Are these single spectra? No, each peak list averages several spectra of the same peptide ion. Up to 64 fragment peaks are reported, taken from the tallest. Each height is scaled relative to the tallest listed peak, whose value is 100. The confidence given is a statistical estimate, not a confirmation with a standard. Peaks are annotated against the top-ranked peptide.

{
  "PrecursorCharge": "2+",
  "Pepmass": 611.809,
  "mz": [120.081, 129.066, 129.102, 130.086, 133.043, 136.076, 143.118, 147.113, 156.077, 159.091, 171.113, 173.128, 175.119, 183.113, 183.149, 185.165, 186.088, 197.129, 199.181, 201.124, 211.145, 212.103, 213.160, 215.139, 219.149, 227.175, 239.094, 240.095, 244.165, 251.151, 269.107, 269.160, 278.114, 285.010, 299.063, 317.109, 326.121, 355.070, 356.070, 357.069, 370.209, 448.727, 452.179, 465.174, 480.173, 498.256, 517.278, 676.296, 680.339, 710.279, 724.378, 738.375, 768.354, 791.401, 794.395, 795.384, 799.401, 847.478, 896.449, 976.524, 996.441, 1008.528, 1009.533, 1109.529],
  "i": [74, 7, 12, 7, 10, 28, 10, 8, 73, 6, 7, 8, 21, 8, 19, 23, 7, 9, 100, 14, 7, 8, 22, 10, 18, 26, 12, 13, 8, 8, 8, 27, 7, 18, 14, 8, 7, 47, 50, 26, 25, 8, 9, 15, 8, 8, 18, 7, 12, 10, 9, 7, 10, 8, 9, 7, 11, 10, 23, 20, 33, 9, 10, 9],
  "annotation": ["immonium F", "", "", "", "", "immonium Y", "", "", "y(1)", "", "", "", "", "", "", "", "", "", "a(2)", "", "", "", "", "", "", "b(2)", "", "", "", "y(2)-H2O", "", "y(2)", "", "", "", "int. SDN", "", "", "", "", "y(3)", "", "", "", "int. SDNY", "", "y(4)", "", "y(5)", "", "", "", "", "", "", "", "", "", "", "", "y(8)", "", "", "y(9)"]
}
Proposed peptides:
#1 ILSDNYFTLH - almost certain, 99%
Modified residues: none
Chemical formula: C57H83N13O17
Explained intensity: 41%
Backbone bonds with an ion: 7 of 9
Order taken from the database: S3-N5

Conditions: Organism of origin: Escherichia coli. The spectra were recorded with HCD fragmentation.